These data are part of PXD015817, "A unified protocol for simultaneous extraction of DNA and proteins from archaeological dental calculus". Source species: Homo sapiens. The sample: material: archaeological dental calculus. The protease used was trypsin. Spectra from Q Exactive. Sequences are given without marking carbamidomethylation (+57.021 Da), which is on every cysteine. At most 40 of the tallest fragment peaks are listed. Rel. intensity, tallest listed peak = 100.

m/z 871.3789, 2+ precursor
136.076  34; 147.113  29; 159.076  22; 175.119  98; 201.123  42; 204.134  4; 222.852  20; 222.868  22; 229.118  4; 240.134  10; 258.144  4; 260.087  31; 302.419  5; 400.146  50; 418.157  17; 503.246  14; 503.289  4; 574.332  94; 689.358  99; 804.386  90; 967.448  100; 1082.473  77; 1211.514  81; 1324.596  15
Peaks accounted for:
y1+ +R: 175.12
y4+ +TQV: 503.29
y5+ +A: 574.33
y6+ +D: 689.36
y7+ +N(+0.98): 804.39
y8+ +Y: 967.45
y9+ +N(+0.98): 1082.47
y10+ +E: 1211.51
y11+ +I: 1324.60
b2+ +TG: 159.08
b5+ +SGD: 418.16
b5-H2O+: 400.15
int. DI-CO: 201.12
int. DI: 229.12
int. SGD: 260.09
immonium Y: 136.08
Suggested sequence: TGSGDIEN(+0.98)YN(+0.98)DATQVR
Confidence in the match: very high
Runners-up: n/a
Matched intensity: 89%
Bonds covered: 10 of 15
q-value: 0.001
Order not fixed by the main ion series: T1-G2, S3-D5, T13-V15